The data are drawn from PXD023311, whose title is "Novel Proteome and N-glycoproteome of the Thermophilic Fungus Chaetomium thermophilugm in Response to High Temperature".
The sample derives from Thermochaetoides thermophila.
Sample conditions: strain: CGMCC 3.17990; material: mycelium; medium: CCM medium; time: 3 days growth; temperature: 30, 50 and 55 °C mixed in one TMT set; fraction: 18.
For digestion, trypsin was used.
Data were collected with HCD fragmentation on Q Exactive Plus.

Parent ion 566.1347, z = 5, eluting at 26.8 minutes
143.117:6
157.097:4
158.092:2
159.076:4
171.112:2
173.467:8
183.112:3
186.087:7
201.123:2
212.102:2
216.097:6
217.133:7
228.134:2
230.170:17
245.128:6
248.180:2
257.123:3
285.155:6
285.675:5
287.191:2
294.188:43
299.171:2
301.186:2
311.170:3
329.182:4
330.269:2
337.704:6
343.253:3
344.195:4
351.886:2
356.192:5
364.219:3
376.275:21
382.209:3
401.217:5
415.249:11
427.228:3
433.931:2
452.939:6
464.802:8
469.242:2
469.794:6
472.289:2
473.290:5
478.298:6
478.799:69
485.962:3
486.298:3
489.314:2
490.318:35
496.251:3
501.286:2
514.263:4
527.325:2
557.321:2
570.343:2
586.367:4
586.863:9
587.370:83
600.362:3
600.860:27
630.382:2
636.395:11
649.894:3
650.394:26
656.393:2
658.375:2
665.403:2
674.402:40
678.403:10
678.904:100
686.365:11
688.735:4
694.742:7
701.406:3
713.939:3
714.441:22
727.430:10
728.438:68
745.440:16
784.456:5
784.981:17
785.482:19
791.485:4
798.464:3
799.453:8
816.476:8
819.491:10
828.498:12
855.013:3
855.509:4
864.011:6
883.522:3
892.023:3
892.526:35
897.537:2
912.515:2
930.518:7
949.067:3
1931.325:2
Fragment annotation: 376.275 is y1 +K[TMT6plex]; 490.318 is y2 +N; 587.370 is y3 +P; 294.188 is y3^2; 674.402 is y4 +S; 337.704 is y4^2; 745.440 is y5 +A; 816.476 is y6 +A; 930.518 is y7 +N; 287.191 is b1 +[TMT6plex]-G; 415.249 is b2 +Q; 478.799 is b5^2 +PSK[TMT6plex]; 527.325 is b6^2 +P; 600.860 is b7^2 +F; 650.394 is b8^2 +V; 678.904 is b9^2 +G; 728.438 is b10^2 +V; 784.981 is b11^2 +L; 828.498 is b12^2 +S; 864.011 is b13^2 +A; 892.526 is b14^2 +G; 949.067 is b15^2 +I; 473.290 is y2-NH3; 570.343 is y3-NH3; 285.675 is y3-NH3^2; 656.393 is y4-H2O; 727.430 is y5-H2O; 364.219 is y5-H2O^2; 798.464 is y6-H2O; 799.453 is y6-NH3; 912.515 is y7-H2O; 469.794 is b5-H2O^2; 819.491 is b12-H2O^2; 855.013 is b13-H2O^2; 855.509 is b13-NH3^2; 883.522 is b14-H2O^2; 143.117 is internal GI-CO; 157.097 is internal VG; 158.092 is internal NA-CO; 159.076 is internal SA; 171.112 is internal GI; 183.112 is internal LS-H2O; 186.087 is internal NA; 201.123 is internal LS; 212.102 is internal PN; 216.097 is internal SAG; 217.133 is internal PF-CO; 228.134 is internal IN; 245.128 is internal PF; 257.123 is internal NAA; 285.155 is internal GIN; 299.171 is internal INA; 329.182 is internal LSAG; 344.195 is internal PFV; 356.192 is internal AGIN; 401.217 is internal PFVG; 230.170 is intact tag; 785.482 is b11^2 13C
Candidate: [TMT6plex]-GQPSK[TMT6plex]PFVGVLSAGINAASPNK[TMT6plex] (secure)
Modifications: a TMT 6/10/11-plex tag on the N-terminus, a TMT 6/10/11-plex tag on K5 and a TMT 6/10/11-plex tag on K22
Mass error: -0.0 ppm
Share of listed intensity explained: 82%
Cleavages seen: 19 of 21
Protein: Maltose/maltodextrin-binding periplasmic protein (malE, P0AEX9)
Precursor neutral mass: 2825.637 Da